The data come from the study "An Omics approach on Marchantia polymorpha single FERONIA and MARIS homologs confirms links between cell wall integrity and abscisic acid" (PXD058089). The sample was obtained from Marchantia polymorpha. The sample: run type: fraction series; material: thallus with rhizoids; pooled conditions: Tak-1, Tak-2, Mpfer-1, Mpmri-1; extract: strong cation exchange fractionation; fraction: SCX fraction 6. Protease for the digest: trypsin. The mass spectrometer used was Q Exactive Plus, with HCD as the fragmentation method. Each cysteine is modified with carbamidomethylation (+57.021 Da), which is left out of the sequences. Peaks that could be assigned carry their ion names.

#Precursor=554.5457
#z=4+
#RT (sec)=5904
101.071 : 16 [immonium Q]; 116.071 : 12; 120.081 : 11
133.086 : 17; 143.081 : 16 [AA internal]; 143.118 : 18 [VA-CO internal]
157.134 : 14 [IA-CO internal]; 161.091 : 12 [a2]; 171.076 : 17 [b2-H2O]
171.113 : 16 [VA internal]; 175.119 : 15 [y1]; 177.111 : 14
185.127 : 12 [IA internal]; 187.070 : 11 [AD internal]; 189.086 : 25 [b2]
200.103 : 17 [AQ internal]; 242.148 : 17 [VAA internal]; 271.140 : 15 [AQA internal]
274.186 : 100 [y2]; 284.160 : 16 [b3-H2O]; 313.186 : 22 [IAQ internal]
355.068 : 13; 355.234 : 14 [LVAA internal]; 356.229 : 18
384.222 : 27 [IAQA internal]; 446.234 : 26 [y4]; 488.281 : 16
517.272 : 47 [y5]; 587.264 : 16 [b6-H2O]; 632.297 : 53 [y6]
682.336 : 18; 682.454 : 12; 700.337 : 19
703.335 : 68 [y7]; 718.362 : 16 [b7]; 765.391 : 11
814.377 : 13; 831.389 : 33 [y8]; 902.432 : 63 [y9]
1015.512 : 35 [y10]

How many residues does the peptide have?
The peptide has 23 residues.

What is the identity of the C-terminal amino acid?
Arginine (R)

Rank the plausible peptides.
1. STLTDSLVAAAGIIAQADAGDVR 0.99

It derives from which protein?
Tr-type G domain-containing protein (AXG93_1040s1360, A0A176VGF7), residues 33 to 55.